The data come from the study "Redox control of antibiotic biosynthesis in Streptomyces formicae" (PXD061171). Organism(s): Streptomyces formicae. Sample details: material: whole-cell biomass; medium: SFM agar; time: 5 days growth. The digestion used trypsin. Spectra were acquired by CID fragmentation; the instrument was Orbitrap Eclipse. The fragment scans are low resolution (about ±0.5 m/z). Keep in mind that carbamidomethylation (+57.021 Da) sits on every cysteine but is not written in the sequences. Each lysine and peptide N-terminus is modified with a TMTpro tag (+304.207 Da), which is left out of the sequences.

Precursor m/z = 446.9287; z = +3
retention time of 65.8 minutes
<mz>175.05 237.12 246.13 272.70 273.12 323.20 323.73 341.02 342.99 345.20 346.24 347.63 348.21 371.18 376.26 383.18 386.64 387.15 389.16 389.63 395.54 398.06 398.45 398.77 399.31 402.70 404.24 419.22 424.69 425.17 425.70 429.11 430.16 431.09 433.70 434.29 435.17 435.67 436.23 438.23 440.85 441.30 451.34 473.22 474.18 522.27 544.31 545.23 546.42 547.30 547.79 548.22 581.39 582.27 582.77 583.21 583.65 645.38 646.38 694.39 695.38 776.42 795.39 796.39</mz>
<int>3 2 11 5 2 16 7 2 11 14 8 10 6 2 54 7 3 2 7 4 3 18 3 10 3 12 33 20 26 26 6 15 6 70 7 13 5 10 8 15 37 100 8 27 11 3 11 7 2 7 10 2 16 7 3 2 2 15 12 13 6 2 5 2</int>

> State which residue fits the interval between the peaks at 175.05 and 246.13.
Observed difference: 71.08. Matching residue: alanine (A). Residue mass: 71.04.

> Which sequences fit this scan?
EFLTAQVAR 0.99

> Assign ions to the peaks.
175.05 = y1; 246.13 = y2; 345.20 = y3; 473.22 = y4; 237.12 = y4^2+; 544.31 = y5; 272.70 = y5^2+; 645.38 = y6; 323.20 = y6^2+; 434.29 = b1; 581.39 = b2; 694.39 = b3; 795.39 = b4; 433.70 = b5^2+; 547.79 = b7^2+; 582.77 = b8^2+; 424.69 = b5-H2O^2+; 441.30 = precursor-H2O^3+; 474.18 = y4 isotope; 582.27 = b2 isotope; 695.38 = b3 isotope; 796.39 = b4 isotope

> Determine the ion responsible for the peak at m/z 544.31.
You are looking at y5 at m/z 544.31, which corresponds to the last 5 residues (AQVAR), charge 1+.